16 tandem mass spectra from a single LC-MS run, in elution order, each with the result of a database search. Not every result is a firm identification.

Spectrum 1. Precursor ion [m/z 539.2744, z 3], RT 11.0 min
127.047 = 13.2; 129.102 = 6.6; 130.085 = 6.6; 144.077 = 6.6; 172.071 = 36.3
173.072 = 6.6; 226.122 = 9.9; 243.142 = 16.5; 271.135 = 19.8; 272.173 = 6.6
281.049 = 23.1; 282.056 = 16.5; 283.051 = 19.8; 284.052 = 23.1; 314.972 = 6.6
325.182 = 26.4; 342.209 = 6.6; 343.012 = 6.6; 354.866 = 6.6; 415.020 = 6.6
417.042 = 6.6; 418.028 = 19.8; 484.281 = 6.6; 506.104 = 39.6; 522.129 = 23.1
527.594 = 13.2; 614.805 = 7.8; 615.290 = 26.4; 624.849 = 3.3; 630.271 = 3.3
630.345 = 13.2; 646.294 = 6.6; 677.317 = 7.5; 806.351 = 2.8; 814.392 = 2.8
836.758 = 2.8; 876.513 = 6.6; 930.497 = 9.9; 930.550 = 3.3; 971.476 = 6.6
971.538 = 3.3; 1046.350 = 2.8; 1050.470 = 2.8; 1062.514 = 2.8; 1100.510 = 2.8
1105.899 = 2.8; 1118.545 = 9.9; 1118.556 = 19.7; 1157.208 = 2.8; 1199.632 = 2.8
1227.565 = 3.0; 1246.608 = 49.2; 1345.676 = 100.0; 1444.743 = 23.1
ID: GNVVQGMGDKPSGIEK - fairly confident
Mods: none
Formula: C67H114N20O24S
Explained intensity: 48%
Cleavages seen: 7 of 15
Peak labels: 129.102 (y(1)-H2O), 130.085 (y(1)-NH3), 144.077 (a(2)), 172.071 (b(2)), 243.142 (a(3)), 271.135 (b(3)), 614.805 (y(12)-H2O(2+)), 615.290 (y(12)-NH3(2+)), 630.345 (y(6)), 930.497 (y(9)), 1118.556 (y(11)), 1227.565 (b(13)), 1246.608 (y(12)), 1345.676 (y(13)), 1444.743 (y(14))

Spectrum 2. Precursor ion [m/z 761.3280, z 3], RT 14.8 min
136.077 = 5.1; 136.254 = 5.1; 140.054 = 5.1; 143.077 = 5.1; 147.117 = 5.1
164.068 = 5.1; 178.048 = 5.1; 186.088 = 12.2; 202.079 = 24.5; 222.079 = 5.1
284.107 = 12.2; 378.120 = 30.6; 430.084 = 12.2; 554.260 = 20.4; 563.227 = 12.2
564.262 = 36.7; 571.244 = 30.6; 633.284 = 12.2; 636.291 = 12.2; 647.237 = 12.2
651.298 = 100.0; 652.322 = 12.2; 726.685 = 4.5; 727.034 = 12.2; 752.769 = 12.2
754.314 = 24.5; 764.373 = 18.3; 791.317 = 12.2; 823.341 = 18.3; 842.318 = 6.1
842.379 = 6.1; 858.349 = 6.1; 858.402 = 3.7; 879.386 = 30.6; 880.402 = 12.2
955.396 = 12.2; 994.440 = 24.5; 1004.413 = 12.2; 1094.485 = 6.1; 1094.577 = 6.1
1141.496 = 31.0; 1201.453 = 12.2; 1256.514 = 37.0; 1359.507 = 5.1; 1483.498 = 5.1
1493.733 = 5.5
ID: EHSISEASNADFDDISSSNEK - fairly confident
Mods: none
Formula: C92H140N26O42
Explained intensity: 47%
Cleavages seen: 8 of 20
Peak labels: 186.088 (internal NA), 554.260 (b(5)), 564.262 (y(5)), 571.244 (b(11)(2+)), 633.284 (y(6)-H2O), 651.298 (y(6)), 764.373 (y(7)), 955.396 (b(9)), 994.440 (y(9)), 1141.496 (b(11)), 1256.514 (y(11))

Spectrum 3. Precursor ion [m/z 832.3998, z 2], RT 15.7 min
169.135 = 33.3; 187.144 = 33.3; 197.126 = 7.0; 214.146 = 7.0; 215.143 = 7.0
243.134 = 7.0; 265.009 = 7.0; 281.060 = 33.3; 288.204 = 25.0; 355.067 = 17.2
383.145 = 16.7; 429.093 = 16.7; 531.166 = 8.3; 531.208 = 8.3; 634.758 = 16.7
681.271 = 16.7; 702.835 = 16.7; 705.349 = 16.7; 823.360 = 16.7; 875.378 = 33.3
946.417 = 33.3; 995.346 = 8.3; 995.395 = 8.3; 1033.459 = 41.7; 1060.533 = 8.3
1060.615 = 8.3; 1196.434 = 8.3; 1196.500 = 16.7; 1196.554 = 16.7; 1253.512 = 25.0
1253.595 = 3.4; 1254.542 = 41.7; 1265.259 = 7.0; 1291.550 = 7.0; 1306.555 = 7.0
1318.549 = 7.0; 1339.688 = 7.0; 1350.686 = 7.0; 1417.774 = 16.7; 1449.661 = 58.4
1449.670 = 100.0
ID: TIPVGYSANDDQDIR - fairly confident
Mods: none
Formula: C70H110N20O27
Explained intensity: 33%
Cleavages seen: 6 of 14
Peak labels: 187.144 (a(2)), 197.126 (b(2)-H2O), 215.143 (b(2)), 288.204 (y(2)), 875.378 (y(7)), 946.417 (y(8)), 1033.459 (y(9)), 1196.500 (y(10)), 1449.661 (y(13))

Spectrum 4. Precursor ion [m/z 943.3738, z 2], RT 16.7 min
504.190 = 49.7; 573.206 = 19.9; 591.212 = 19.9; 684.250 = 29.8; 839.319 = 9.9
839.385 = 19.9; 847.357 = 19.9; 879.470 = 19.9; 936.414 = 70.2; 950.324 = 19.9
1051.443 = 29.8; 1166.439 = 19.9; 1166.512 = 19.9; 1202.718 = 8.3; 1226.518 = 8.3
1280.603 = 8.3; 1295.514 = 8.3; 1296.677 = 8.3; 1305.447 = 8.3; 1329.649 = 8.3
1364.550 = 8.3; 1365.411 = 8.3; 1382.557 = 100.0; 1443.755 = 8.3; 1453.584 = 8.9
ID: SSEEASEDDPEEC(cam)FVR - fairly confident
Mods: carbamidomethylation on C13
Formula: C75H112N20O35S
Explained intensity: 67%
Cleavages seen: 7 of 15
Peak labels: 504.190 (b(5)), 573.206 (b(6)-H2O), 591.212 (b(6)), 839.385 (y(6)), 936.414 (y(7)), 950.324 (b(9)), 1051.443 (y(8)), 1295.514 (y(10)), 1305.447 (b(12)), 1364.550 (y(11)-H2O), 1382.557 (y(11)), 1453.584 (y(12))

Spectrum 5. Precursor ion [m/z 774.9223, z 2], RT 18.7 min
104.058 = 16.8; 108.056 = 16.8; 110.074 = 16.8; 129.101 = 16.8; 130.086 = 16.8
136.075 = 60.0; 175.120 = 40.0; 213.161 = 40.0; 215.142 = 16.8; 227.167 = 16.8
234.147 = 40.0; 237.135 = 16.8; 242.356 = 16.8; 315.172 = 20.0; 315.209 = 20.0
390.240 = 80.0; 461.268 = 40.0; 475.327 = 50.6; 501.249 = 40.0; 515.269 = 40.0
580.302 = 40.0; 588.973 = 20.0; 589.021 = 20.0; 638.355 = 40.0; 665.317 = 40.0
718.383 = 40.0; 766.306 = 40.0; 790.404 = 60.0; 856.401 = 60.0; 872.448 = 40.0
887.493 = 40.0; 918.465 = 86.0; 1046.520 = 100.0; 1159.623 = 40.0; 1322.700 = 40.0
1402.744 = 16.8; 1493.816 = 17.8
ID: LLYLQQQNNSLSK - confident
Mods: none
Formula: C68H113N19O22
Explained intensity: 47%
Cleavages seen: 8 of 12
Peak labels: 129.101 (y(1)-H2O), 130.086 (y(1)-NH3), 136.075 (immonium Y), 234.147 (y(2)), 390.240 (b(3)), 580.302 (y(10)(2+)), 718.383 (y(12)(2+)), 790.404 (y(7)), 887.493 (b(7)), 918.465 (y(8)), 1046.520 (y(9)), 1159.623 (y(10)), 1402.744 (b(12))

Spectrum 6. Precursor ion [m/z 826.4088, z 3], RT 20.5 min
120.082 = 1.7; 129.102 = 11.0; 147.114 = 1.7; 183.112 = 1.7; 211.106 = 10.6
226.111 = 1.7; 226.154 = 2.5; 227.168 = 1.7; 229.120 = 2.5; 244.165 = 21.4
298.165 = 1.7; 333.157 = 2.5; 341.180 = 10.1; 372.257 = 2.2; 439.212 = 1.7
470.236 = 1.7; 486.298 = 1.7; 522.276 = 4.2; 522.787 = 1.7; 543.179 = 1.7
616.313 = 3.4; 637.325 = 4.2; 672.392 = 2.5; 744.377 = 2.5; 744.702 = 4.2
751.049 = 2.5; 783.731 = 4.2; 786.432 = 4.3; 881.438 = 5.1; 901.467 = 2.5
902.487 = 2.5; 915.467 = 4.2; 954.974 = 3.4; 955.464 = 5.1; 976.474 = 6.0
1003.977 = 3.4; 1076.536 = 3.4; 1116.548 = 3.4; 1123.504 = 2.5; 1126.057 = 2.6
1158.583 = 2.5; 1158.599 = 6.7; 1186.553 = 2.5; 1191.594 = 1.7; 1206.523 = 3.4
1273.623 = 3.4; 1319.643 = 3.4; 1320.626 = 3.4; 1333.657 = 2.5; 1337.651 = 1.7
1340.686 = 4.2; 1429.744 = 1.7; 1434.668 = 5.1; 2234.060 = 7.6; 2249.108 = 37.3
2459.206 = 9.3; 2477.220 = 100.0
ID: (ac)-SVPDKFQGFGVDDKENWNKPK - confident
Mods: acetylation on the N-terminus
Formula: C112H165N29O35
Explained intensity: 71%
Cleavages seen: 15 of 20
Peak labels: 120.082 (immonium F), 129.102 (y(1)-H2O), 147.114 (y(1)), 211.106 (b(2)-H2O), 226.154 (y(2)-H2O), 229.120 (b(2)), 244.165 (y(2)), 333.157 (internal FQG), 372.257 (y(3)), 486.298 (y(4)), 616.313 (internal PDKFQ), 637.325 (y(10)(2+)), 672.392 (y(5)), 786.432 (y(6)), 881.438 (y(15)(2+)), 915.467 (y(7)), 954.974 (y(16)(2+)), 1076.536 (y(18)(2+)), 1116.548 (y(19)-NH3(2+)), 1158.583 (y(9)), 1273.623 (y(10)), 1319.643 (b(12)), 1429.744 (y(12)), 1434.668 (b(13)), 2234.060 (b(19)), 2249.108 (y(19)), 2477.220 (precursor)

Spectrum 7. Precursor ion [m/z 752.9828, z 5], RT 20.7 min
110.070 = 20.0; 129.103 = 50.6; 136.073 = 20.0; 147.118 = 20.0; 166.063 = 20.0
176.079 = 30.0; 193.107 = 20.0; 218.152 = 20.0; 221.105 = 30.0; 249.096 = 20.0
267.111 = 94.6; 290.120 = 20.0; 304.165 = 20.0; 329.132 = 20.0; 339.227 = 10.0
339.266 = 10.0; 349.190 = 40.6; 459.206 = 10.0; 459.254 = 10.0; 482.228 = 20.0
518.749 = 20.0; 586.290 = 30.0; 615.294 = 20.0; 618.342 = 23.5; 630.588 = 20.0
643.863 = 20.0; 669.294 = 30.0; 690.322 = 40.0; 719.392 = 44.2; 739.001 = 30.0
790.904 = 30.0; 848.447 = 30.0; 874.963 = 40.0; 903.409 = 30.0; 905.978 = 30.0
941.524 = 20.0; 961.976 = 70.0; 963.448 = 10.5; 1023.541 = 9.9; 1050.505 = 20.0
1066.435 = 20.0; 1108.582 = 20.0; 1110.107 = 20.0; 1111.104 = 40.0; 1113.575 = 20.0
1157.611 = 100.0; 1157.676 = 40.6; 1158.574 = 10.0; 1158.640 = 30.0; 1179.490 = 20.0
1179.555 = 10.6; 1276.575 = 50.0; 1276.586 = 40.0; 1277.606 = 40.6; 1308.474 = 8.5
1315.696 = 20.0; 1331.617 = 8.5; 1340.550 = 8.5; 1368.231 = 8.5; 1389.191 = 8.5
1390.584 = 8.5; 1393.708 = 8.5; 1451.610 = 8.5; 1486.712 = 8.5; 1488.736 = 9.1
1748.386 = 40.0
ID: EHPNTETARPFVLSHSFPVKPIPESDETTVAEAK - fairly confident
Mods: none
Formula: C167H258N44O55
Explained intensity: 28%
Cleavages seen: 12 of 33
Peak labels: 110.070 (immonium H), 129.103 (y(1)-H2O), 218.152 (y(2)), 249.096 (b(2)-H2O), 267.111 (b(2)), 482.228 (y(9)(2+)), 518.749 (b(9)(2+)), 618.342 (y(6)), 719.392 (y(7)), 848.447 (y(8)), 905.978 (y(17)(2+)), 963.448 (y(9)), 1050.505 (y(10)), 1179.555 (y(11)), 1276.586 (y(12)), 1486.712 (y(14))

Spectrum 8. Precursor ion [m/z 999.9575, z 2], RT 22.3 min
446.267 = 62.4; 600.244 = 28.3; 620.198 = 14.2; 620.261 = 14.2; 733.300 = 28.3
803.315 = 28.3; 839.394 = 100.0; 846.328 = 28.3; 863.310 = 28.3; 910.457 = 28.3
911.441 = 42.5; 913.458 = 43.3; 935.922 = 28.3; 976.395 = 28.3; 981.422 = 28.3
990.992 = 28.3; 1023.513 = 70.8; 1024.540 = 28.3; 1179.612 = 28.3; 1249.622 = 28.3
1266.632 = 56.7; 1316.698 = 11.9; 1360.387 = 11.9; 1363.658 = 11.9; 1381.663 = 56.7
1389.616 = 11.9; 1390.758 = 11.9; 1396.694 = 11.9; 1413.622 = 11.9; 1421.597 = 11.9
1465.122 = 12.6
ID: LSQEC(cam)DSGVLADYDGTLR - fairly confident
Mods: carbamidomethylation on C5
Formula: C82H131N23O33S
Explained intensity: 52%
Cleavages seen: 6 of 17
Peak labels: 446.267 (y(4)), 600.244 (b(5)-H2O), 839.394 (y(7)), 976.395 (b(9)), 1023.513 (y(9)), 1179.612 (y(11)), 1249.622 (y(12)-NH3), 1266.632 (y(12)), 1363.658 (y(13)-H2O), 1381.663 (y(13)), 1421.597 (b(13)-NH3)

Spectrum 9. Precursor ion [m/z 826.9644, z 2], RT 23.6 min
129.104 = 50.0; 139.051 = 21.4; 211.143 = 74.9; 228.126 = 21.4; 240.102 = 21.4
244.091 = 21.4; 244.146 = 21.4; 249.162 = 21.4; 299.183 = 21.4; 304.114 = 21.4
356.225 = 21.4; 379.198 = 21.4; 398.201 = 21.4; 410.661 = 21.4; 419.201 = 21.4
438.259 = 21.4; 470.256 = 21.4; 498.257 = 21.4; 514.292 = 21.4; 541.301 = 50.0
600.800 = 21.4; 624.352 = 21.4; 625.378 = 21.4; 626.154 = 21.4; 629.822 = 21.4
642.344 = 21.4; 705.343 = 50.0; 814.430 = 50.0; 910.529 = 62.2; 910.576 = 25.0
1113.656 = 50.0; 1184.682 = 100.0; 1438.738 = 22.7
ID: NLELATTPLSPGIQAK - fairly confident
Mods: none
Formula: C73H125N19O24
Explained intensity: 20%
Cleavages seen: 4 of 15
Peak labels: 129.104 (y(1)-H2O), 470.256 (b(4)), 541.301 (b(5)), 642.344 (b(6)), 910.529 (y(9))

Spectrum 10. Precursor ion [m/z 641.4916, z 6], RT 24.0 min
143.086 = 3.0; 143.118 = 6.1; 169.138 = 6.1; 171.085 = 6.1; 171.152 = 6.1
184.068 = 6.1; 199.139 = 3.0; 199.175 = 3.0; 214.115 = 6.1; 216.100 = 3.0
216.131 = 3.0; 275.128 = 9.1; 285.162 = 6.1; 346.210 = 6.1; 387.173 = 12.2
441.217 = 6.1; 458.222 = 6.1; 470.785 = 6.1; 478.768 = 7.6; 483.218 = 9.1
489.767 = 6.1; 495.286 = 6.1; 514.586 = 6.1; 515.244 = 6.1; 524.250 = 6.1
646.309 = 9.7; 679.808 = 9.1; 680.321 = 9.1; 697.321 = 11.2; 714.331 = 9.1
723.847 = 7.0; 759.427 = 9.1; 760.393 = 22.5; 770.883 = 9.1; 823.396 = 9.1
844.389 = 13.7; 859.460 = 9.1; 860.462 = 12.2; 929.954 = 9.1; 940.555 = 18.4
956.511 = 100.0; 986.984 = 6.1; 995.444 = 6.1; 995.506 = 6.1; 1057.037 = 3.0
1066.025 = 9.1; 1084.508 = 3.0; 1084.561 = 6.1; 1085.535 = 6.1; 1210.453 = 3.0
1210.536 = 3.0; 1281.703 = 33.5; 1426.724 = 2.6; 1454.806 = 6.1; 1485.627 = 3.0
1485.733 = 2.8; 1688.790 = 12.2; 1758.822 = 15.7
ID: HHFVATPHSTNESIEAVNSAPYGSAAVIPVSYSYIK - tentative
Peak labels: 216.100 (internal GSA), 275.128 (b(2)), 679.808 (b(12)(2+)), 697.321 (internal PVSYSY), 714.331 (b(13)-H2O(2+)), 760.393 (y(6)), 770.883 (b(14)-H2O(2+)), 844.389 (b(15)(2+)), 859.460 (y(7)), 956.511 (y(8)), 1454.806 (y(14)), 1758.822 (b(16))

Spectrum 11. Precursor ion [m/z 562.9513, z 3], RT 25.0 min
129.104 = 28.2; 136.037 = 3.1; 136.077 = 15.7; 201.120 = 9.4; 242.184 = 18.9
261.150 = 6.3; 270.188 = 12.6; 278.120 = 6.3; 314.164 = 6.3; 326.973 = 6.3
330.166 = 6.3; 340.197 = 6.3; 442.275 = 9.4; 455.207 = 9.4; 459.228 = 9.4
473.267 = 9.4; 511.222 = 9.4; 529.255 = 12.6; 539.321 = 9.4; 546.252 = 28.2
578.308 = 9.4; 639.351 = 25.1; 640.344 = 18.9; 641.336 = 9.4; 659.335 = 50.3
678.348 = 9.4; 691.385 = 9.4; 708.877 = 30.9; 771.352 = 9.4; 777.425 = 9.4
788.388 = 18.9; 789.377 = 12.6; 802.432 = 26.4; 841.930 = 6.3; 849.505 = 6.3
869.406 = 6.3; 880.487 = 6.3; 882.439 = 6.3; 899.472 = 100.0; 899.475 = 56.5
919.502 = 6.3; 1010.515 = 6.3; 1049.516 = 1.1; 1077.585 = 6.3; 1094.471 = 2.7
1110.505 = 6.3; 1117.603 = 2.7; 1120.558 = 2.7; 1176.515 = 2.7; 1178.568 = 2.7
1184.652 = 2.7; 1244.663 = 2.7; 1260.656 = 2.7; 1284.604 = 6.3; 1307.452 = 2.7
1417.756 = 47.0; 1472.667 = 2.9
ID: KQSDSLEPYFMLTK - fairly confident
Mods: none
Formula: C76H119N17O24S
Explained intensity: 45%
Cleavages seen: 6 of 13
Peak labels: 129.104 (y(1)-H2O), 136.077 (immonium Y), 330.166 (b(6)(2+)), 459.228 (b(4)), 546.252 (b(5)), 639.351 (y(5)), 641.336 (b(6)-H2O), 659.335 (b(6)), 771.352 (b(7)-NH3), 788.388 (b(7)), 802.432 (y(6)), 882.439 (y(7)-NH3), 899.472 (y(7)), 1010.515 (y(8)-H2O)

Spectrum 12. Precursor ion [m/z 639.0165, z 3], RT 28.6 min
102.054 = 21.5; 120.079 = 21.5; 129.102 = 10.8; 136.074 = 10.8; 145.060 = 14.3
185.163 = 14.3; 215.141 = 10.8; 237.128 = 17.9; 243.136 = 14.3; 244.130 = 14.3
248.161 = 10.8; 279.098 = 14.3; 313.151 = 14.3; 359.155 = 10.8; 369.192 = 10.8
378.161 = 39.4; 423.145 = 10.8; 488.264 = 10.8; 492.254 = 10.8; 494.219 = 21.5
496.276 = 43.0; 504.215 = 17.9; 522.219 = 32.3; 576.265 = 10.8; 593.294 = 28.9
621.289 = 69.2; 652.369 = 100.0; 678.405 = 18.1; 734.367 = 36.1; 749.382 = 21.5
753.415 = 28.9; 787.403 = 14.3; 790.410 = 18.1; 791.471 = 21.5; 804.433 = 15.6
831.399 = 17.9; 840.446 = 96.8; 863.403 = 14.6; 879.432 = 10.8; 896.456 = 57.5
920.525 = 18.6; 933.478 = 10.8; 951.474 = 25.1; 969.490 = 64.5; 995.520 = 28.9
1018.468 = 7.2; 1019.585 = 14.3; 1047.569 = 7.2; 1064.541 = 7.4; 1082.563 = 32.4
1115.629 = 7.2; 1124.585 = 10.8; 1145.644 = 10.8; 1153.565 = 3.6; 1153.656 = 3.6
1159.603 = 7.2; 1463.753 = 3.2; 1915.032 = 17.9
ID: HVIAISGLEVFDIDMKK - fairly confident
Mods: none
Formula: C87H143N21O25S
Explained intensity: 22%
Cleavages seen: 5 of 16
Peak labels: 102.054 (immonium E), 120.079 (immonium F), 129.102 (y(1)-H2O), 678.405 (b(7)), 749.382 (y(6)), 791.471 (b(8)), 879.432 (y(7)-NH3), 896.456 (y(7)), 920.525 (b(9)), 995.520 (y(8)), 1019.585 (b(10)), 1124.585 (y(9)), 1915.032 (precursor)

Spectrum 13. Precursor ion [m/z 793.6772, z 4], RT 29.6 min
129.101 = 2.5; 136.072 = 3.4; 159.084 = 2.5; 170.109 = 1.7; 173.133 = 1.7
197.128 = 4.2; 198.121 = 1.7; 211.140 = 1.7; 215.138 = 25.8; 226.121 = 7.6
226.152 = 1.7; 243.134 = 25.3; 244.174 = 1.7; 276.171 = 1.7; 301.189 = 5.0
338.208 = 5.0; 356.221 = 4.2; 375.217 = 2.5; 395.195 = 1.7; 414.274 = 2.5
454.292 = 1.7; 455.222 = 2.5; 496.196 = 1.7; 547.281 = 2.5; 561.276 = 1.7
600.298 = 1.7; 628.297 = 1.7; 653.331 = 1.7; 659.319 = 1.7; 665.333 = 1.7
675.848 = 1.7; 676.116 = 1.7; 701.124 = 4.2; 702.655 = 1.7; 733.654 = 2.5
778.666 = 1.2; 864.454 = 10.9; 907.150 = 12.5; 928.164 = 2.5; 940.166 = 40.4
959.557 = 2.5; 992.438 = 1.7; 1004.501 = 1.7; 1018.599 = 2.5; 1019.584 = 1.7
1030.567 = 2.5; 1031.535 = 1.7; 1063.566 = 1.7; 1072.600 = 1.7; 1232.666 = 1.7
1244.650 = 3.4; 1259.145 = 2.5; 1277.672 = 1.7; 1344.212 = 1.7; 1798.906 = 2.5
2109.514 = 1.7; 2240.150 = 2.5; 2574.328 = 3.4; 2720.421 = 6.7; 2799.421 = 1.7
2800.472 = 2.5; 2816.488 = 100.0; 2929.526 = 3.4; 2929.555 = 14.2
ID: EILPQSTIVRPAPMYGREDTLLNYLGPK - fairly confident
Mods: none
Formula: C143H231N37O42S
Explained intensity: 62%
Cleavages seen: 7 of 27
Peak labels: 129.101 (y(1)-H2O), 215.138 (a(2)), 226.121 (internal PQ), 243.134 (b(2)), 301.189 (y(3)), 338.208 (b(3)-H2O), 356.221 (b(3)), 414.274 (y(4)), 864.454 (y(23)(3+)), 907.150 (y(24)(3+)), 1018.599 (y(9)), 1232.666 (b(22)-NH3(2+)), 1244.650 (y(11)-H2O), 2574.328 (y(23)-NH3), 2799.421 (y(25)-NH3), 2816.488 (y(25)), 2929.555 (y(26))

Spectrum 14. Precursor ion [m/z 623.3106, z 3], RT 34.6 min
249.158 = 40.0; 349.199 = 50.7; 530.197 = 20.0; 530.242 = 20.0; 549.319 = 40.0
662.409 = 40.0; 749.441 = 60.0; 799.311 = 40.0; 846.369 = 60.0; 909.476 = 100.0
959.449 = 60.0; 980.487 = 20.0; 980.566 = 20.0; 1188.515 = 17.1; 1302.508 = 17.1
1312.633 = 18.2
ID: YKFEDYLC(cam)SLLSTTK - fairly confident
Mods: carbamidomethylation on C8
Formula: C85H130N18O27S
Explained intensity: 61%
Cleavages seen: 5 of 14
Peak labels: 549.319 (y(5)), 662.409 (y(6)), 749.441 (y(7)), 846.369 (b(6)), 909.476 (y(8)), 959.449 (b(7)), 1188.515 (b(9)-H2O)

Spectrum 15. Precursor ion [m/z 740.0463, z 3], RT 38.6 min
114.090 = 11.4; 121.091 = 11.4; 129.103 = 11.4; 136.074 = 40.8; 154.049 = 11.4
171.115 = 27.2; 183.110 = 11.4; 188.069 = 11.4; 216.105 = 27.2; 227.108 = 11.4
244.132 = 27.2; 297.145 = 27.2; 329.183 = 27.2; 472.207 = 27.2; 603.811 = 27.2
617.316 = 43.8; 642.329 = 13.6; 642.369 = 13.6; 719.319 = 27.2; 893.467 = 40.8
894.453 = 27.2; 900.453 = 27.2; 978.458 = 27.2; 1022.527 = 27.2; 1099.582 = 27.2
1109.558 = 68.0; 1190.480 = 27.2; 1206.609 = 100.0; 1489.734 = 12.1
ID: INVDEISQLPSEYLELAER - fairly confident
Mods: none
Formula: C97H156N24O35
Explained intensity: 42%
Cleavages seen: 4 of 18
Peak labels: 136.074 (immonium Y), 329.183 (internal ISQ), 603.811 (y(10)(2+)), 893.467 (y(7)), 1022.527 (y(8)), 1109.558 (y(9)), 1206.609 (y(10))

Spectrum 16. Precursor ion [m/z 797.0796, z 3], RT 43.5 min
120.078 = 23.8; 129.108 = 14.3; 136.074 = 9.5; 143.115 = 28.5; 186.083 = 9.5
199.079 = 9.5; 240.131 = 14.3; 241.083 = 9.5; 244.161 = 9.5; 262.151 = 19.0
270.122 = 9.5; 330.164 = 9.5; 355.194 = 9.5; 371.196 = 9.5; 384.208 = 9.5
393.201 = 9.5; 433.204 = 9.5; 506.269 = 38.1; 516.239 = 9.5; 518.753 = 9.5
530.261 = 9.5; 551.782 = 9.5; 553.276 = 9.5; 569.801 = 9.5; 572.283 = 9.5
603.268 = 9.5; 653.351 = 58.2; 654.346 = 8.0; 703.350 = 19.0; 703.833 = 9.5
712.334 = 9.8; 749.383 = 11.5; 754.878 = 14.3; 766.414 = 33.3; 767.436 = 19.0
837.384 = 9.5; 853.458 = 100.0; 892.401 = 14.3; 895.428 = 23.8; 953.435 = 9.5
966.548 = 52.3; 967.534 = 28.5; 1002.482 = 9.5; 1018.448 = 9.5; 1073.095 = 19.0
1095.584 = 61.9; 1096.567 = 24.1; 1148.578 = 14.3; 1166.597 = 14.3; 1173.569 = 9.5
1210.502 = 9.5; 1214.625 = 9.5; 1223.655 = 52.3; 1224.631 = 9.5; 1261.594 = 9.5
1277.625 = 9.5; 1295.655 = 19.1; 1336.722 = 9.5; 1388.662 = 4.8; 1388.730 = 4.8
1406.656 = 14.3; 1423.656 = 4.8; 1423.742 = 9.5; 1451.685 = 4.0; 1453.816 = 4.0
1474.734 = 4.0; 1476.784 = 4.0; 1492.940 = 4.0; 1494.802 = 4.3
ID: QKFESFQGTLQELSLFLMSR - confident
Mods: none
Formula: C108H169N27O32S
Explained intensity: 56%
Cleavages seen: 10 of 19
Peak labels: 120.078 (b(2)-H2O(2+)), 240.131 (b(2)-NH3), 262.151 (y(2)), 330.164 (internal ELS), 506.269 (y(4)), 516.239 (b(4)-NH3), 603.268 (b(5)-NH3), 653.351 (y(5)), 703.350 (b(12)-H2O(2+)), 703.833 (b(12)-NH3(2+)), 712.334 (b(12)(2+)), 766.414 (y(6)), 853.458 (y(7)), 895.428 (b(7)), 966.548 (y(8)), 1095.584 (y(9)), 1148.578 (b(10)-H2O), 1166.597 (b(10)), 1223.655 (y(10)), 1277.625 (b(11)-NH3), 1336.722 (y(11)), 1406.656 (b(12)-NH3), 1476.784 (y(13)-H2O), 1494.802 (y(13))

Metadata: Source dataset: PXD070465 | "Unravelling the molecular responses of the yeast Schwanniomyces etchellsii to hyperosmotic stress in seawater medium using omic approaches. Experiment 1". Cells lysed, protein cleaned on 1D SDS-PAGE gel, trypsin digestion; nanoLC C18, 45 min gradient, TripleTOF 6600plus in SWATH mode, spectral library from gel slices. Sample details: organism: Schwanniomyces etchellsii; strain: CECT 11406; material: yeast cells. The enzyme used for digestion was trypsin. Recorded on TripleTOF 6600+.